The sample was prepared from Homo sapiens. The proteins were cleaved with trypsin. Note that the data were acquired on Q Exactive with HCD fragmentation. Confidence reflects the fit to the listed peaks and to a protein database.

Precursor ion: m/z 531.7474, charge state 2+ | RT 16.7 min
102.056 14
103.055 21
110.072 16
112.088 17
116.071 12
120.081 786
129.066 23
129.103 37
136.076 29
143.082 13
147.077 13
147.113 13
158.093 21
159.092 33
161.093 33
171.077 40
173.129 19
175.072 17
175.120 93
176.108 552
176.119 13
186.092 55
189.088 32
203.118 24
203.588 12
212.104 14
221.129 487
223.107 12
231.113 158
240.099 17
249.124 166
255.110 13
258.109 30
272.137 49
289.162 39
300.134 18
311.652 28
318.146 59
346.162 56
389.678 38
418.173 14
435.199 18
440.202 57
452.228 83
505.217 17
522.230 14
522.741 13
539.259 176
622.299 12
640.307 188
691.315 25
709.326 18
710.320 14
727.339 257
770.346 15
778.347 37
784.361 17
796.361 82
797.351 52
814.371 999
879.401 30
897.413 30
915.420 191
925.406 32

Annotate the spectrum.
175.120: y_1; 289.162: y_2; 452.228: y_3; 539.259: y_4; 640.307: y_5; 727.339: y_6; 814.371: y_7; 915.420: y_8; 249.124: b_2; 158.093: y_1-NH3; 272.137: y_2-NH3; 435.199: y_3-NH3; 522.230: y_4-NH3; 622.299: y_5-H2O; 311.652: y_5-H2O^2+; 709.326: y_6-H2O; 796.361: y_7-H2O; 797.351: y_7-NH3; 897.413: y_8-H2O; 231.113: b_2-H2O; 318.146: b_3-H2O; 221.129: a_2; 522.741: precursor-H2O^2+; 147.077: int(SS-CO); 161.093: int(TS-CO); 171.077: int(TS-H2O); 175.072: int(SS); 189.088: int(TS); 112.088: Imm-R-NH3; 120.081: Imm-F; 136.076: Imm-Y

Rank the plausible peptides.
FTSSTSYNR 99%

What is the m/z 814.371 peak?
m/z 814.371 is y_7: the last 7 residues (SSTSYNR), charge 1+.

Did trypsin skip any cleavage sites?
None.

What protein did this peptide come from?
Fibrinogen alpha chain (FGA, P02671), residues 583 to 591.